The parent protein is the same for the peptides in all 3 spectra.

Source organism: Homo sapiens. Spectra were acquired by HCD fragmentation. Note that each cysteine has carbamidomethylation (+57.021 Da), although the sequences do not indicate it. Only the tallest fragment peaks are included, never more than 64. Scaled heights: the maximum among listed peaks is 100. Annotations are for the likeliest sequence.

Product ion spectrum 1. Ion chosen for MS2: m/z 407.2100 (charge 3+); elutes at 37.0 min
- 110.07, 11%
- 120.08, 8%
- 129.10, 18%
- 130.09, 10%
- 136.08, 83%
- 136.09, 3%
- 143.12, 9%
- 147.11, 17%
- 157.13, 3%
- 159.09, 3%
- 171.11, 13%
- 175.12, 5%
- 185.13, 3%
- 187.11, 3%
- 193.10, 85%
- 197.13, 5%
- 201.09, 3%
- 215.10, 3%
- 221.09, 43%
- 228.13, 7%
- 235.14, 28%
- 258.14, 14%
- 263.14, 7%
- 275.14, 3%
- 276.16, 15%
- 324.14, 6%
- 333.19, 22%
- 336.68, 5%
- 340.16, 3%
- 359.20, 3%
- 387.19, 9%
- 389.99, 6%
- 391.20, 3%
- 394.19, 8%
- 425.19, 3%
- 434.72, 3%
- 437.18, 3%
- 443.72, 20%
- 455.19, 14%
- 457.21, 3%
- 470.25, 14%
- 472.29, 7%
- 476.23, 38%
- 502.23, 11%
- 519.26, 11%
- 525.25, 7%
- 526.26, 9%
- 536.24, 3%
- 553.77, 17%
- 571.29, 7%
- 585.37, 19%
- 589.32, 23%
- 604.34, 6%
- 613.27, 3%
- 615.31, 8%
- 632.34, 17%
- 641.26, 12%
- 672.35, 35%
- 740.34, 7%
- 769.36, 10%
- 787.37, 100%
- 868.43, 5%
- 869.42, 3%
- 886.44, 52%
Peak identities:
147.11 y1+ +K
333.19 y2+ +W
470.25 y3+ +H
571.29 y4+ +T
672.35 y5+ +T
336.68 y5++
787.37 y6+ +D
394.19 y6++
886.44 y7+ +V
443.72 y7++
525.25 y8++ +Y
553.77 y9++ +G
171.11 b2+ +IG
129.10 y1-H2O+
130.09 y1-NH3+
769.36 y6-H2O+
868.43 y7-H2O+
434.72 y7-H2O++
869.42 b8-H2O+
143.12 a2+
187.11 internal VD-CO
193.10 internal GY-CO
215.10 internal VD
221.09 internal GY
235.14 internal YV-CO
263.14 internal YV
324.14 internal HW
340.16 internal TTH
425.19 internal THW
455.19 internal DTTH
110.07 imm H
136.08 imm Y
159.09 imm W
Likeliest peptide: IGYVDTTHWK
Chance of being right: 0.90

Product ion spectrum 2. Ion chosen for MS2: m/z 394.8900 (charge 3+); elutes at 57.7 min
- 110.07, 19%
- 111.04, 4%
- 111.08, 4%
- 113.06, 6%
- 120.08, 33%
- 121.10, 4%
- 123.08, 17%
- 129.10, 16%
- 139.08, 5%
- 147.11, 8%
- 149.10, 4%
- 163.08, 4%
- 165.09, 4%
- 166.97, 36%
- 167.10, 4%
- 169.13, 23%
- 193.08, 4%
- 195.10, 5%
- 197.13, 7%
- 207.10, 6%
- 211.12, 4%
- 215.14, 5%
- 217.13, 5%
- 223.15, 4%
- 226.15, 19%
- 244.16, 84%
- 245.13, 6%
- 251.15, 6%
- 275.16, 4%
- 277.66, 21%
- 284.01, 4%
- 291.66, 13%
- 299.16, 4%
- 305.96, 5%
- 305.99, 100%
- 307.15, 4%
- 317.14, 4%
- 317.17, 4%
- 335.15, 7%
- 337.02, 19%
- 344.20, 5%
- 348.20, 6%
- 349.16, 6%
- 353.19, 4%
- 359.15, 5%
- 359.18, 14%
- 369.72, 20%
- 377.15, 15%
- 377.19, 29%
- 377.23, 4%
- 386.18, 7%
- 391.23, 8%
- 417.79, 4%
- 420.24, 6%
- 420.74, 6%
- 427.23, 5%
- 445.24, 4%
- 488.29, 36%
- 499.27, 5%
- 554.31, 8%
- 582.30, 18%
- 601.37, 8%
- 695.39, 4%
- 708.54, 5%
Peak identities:
147.11 y1+ +K
244.16 y2+ +P
391.23 y3+ +F
488.29 y4+ +P
601.37 y5+ +L
369.72 y6++ +H
420.24 y7++ +T
197.13 b2+ +PV
344.20 b3+ +F
445.24 b4+ +T
582.30 b5+ +H
291.66 b5++
695.39 b6+ +L
348.20 b6++
129.10 y1-H2O+
226.15 y2-H2O+
427.23 b4-H2O+
169.13 a2+
554.31 a5+
217.13 internal PF-CO
223.15 internal HL-CO
245.13 internal PF
251.15 internal HL
386.18 internal FTH
499.27 internal FTHL
110.07 imm H
120.08 imm F
420.74 y7++ M+1
Likeliest peptide: PVFTHLPFPK
Chance of being right: 0.90

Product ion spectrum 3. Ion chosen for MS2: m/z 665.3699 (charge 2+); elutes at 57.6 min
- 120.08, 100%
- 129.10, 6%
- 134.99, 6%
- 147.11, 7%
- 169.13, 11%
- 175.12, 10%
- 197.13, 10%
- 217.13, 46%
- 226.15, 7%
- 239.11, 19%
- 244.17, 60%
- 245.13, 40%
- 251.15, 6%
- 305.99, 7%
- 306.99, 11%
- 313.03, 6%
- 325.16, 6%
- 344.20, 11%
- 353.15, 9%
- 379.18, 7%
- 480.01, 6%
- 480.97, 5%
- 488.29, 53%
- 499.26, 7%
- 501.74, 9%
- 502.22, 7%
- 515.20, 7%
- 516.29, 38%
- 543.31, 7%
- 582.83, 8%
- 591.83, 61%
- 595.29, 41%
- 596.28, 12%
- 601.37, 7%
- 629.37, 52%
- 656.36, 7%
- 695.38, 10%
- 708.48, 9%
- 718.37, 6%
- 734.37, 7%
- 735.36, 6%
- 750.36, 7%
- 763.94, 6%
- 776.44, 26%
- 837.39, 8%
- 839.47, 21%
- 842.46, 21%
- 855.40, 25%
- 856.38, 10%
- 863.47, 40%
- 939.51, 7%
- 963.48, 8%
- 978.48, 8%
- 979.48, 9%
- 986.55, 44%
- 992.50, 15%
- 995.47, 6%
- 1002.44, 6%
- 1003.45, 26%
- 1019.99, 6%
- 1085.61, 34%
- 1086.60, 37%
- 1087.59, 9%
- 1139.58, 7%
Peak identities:
147.11 y1+ +K
244.17 y2+ +P
488.29 y4+ +PF
601.37 y5+ +L
839.47 y7+ +TH
986.55 y8+ +F
1085.61 y9+ +V
543.31 y9++
591.83 y10++ +P
245.13 b2+ +FP
344.20 b3+ +V
842.46 b7+
939.51 b8+ +P
1086.60 b9+ +F
129.10 y1-H2O+
226.15 y2-H2O+
582.83 y10-H2O++
217.13 a2+
656.36 parent-H2O++
169.13 internal PV-CO
197.13 internal PV
239.11 internal TH
251.15 internal HL
695.38 internal PVFTHL
120.08 imm F
Likeliest peptide: FPVFTHLPFPK
Chance of being right: 0.99

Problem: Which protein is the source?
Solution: Bombesin receptor-activated protein C6orf89 (C6orf89, Q6UWU4).

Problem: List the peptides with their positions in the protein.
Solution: FPVFTHLPFPK (246-256), PVFTHLPFPK (247-256), IGYVDTTHWK (316-325).

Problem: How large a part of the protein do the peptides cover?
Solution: Sequence coverage is 6% (21 of 347 residues).